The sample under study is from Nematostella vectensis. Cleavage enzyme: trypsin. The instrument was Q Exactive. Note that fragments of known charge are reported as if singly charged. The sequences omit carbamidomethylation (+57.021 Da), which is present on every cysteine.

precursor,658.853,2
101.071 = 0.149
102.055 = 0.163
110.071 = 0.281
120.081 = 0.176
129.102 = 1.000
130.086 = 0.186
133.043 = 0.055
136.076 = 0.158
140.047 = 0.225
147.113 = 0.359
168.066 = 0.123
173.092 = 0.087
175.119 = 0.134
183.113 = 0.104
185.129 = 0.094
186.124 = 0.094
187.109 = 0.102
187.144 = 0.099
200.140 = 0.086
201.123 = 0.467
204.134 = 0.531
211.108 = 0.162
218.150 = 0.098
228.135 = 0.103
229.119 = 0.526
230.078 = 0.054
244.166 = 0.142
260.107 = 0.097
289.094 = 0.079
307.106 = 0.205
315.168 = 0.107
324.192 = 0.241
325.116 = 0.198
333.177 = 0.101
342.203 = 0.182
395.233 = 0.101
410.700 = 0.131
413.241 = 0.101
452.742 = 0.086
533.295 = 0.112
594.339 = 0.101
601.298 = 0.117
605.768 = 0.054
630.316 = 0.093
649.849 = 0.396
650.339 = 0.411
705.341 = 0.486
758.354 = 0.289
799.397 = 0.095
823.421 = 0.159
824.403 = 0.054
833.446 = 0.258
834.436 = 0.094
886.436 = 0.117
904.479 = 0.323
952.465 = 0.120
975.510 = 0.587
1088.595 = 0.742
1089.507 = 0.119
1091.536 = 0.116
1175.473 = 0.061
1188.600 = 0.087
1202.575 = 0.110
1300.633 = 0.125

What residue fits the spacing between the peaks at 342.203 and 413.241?
Peak-to-peak difference 71.038; matches alanine (A), residue mass 71.037.

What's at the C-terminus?
K (lysine).

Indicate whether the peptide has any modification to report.
No reportable modification.

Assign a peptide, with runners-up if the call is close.
1. EVLAAKGDSLEGK [90%]

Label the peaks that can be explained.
[(102.055, "a1"), (129.102, "y1-H2O"), (130.086, "y1-NH3"), (147.113, "y1"), (185.129, "int(LA)"), (186.124, "y2-H2O"), (187.109, "y2-NH3"), (200.140, "int(AK)"), (201.123, "a2"), (204.134, "y2"), (211.108, "b2-H2O"), (229.119, "b2"), (315.168, "y3-H2O"), (324.192, "b3-H2O"), (333.177, "y3"), (342.203, "b3"), (395.233, "b4-H2O"), (413.241, "b4"), (452.742, "y9²⁺"), (533.295, "y5"), (594.339, "y12²⁺"), (630.316, "y6-H2O"), (649.849, "precursor-H2O²⁺"), (650.339, "precursor-NH3²⁺"), (705.341, "y7"), (833.446, "y8"), (904.479, "y9"), (975.510, "y10"), (1088.595, "y11")]

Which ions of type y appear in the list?
y1, y2, y3, y5, y7, y8, y9, y10, y11 and y12.

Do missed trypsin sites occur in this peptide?
The number of missed sites is 1: after K6.